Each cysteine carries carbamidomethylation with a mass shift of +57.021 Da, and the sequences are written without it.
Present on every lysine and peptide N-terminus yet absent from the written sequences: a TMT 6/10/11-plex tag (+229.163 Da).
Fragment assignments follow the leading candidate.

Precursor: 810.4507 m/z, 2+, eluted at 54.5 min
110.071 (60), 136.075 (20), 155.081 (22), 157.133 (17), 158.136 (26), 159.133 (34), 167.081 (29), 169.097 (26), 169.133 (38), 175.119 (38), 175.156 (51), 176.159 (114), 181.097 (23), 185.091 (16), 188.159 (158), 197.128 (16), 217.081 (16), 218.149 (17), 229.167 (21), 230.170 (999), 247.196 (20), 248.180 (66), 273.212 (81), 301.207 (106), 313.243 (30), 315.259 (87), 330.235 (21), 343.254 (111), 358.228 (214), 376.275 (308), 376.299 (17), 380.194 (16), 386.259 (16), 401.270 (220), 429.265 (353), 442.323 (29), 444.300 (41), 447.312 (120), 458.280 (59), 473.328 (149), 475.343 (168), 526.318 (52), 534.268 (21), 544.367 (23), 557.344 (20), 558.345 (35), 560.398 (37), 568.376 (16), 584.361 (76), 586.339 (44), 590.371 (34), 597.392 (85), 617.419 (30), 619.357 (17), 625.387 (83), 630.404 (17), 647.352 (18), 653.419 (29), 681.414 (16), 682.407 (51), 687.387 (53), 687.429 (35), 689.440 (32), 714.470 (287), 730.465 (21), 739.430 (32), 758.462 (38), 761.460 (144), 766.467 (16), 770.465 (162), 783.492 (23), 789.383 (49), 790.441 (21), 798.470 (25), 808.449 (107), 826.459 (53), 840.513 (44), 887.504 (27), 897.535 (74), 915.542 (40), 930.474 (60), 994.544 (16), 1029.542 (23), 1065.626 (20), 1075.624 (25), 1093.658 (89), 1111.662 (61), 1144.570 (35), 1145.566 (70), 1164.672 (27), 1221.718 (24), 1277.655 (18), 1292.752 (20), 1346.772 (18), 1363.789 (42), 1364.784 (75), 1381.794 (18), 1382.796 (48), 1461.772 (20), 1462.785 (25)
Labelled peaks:
mz,ion
376.28,y1
447.31,y2
560.40,y3
617.42,y4
714.47,y5
301.21,b1
358.23,b2
429.27,b3
526.32,b4
625.39,b5
682.41,b6
739.43,b7
783.49,y6-H3PO4
840.51,y7-H3PO4
897.54,y8-H3PO4
1093.66,y10-H3PO4
1221.72,y12-H3PO4
808.45,b8-H3PO4
273.21,a1
330.24,a2
401.27,a3
597.39,a5
761.46,prec-H3PO4(2+)
230.17,tag ion
Assignment: AGAPVGGS[Phospho]PGLAK
Posterior probability: 99%
PTMs: phosphorylation on S8
Elemental formula: C63[13C]8H121N16[15N]2O22P
Theoretical neutral mass: 1618.8850 Da
Matched intensity: 53%
Bond coverage: 12 of 12
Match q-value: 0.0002
Protein: Helicase SRCAP (SRCAP, Q6ZRS2)
Protein's organism: Homo sapiens
Precursor neutral mass: 1618.887 Da
Order taken from the database: none

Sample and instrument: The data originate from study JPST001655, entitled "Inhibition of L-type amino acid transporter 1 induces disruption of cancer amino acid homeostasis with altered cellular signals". The sample derives from Homo sapiens. Recorded for this sample: material: biliary tract cancer cells; strain: KKU-213; time: 30 min; extract: Fe(III)-IMAC phosphopeptide enrichment. Peptides were produced with trypsin as the protease. The mass spectrometer used for acquisition was Q Exactive.